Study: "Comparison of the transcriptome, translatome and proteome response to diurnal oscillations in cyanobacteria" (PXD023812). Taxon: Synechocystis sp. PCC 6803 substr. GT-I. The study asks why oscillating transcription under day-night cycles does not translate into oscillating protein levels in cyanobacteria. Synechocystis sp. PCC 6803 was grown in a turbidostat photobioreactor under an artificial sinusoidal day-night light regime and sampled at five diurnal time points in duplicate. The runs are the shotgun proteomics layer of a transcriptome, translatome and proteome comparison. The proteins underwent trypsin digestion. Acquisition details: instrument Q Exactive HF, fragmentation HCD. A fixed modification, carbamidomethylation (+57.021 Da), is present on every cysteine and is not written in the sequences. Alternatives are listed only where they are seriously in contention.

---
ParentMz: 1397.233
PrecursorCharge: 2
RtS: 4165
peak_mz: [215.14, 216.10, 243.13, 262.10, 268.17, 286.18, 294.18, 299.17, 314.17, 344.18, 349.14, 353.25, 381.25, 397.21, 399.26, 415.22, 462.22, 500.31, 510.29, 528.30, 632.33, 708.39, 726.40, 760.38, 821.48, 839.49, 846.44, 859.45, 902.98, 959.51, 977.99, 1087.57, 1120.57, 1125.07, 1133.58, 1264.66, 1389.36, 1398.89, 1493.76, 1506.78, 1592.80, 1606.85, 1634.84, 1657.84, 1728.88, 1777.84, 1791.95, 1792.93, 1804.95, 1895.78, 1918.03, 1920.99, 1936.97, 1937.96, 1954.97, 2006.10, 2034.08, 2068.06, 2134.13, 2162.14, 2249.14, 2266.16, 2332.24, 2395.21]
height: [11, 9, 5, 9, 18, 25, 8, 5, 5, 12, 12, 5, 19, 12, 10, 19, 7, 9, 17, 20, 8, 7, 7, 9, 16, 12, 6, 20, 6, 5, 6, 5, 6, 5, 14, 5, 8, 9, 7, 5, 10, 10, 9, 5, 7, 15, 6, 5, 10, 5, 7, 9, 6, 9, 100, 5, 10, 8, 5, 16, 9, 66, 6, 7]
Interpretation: ALTLEPTLPEAQERLEELQGLLSQD
Confidence in the match: almost certain
Monoisotopic mass: 2792.4444 Da; Matched intensity: 72%; Backbone bonds with an ion: 14 of 24; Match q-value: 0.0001; Protein match: Sll1628 protein (sll1628, P73719)
Fragment assignments:
y2	262.10
y3	349.14
y4	462.22
y6	632.33
y7	760.38
y14	1657.84
y15	1728.88
y17	1954.97
y17 2+	977.99
y18	2068.06
y20	2266.16
y20 2+	1133.58
y21	2395.21
b3	286.18
b4	399.26
b5	528.30
b7	726.40
b8	839.49
b16	1791.95
b17	1920.99
b18	2034.08
b19	2162.14
b21	2332.24
y17-H2O	1936.97
y17-NH3	1937.96
y20-NH3	2249.14
y20-NH3 2+	1125.07
b3-H2O	268.17
b4-H2O	381.25
b5-H2O	510.29
b7-H2O	708.39
b8-H2O	821.48
a5	500.31
internal LT	215.14
internal SQ	216.10
internal LE	243.13
internal LQG	299.17
internal TLE	344.18